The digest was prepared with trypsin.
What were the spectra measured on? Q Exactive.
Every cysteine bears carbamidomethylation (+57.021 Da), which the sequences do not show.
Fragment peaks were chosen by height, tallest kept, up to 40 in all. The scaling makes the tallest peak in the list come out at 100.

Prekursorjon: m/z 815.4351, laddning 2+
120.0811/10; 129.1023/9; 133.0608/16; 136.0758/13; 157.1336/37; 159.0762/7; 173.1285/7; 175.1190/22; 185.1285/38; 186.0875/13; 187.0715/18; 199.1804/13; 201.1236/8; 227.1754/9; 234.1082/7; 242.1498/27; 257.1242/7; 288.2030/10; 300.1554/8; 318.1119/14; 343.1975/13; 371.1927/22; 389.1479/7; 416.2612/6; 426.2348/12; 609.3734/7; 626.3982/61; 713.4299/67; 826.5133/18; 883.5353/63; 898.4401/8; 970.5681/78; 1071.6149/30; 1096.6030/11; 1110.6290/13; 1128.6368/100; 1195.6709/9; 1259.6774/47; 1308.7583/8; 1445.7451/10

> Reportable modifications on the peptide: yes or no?
None to report.

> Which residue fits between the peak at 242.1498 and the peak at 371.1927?
The gap is 129.0429, which matches glutamate (E), residue mass 129.0426.

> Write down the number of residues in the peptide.
The peptide is 16 residues long.

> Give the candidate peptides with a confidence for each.
ALGEMGTSGLSPLQIR
Certainty: 99%

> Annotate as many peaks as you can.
{"y(11)": 1128.6368, "y(9)": 970.5681, "y(6)": 713.4299, "y(8)": 883.5353, "y(5)": 626.3982, "y(12)": 1259.6774, "b(2)": 185.1285, "a(2)": 157.1336, "y(10)": 1071.6149, "b(3)": 242.1498, "y(1)": 175.1190, "b(4)": 371.1927, "y(7)": 826.5133, "int GE": 187.0715, "int GEM": 318.1119, "a(4)": 343.1975, "y(11)-H2O": 1110.6290, "int SPLQ": 426.2348, "y(2)": 288.2030, "y(14)": 1445.7451, "int LGE": 300.1554, "int LS": 201.1236, "int LS-CO": 173.1285, "y(5)-NH3": 609.3734, "int GT": 159.0762, "y(3)": 416.2612}

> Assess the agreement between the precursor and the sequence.
theoretical_mz=815.4351; error=0.0 ppm.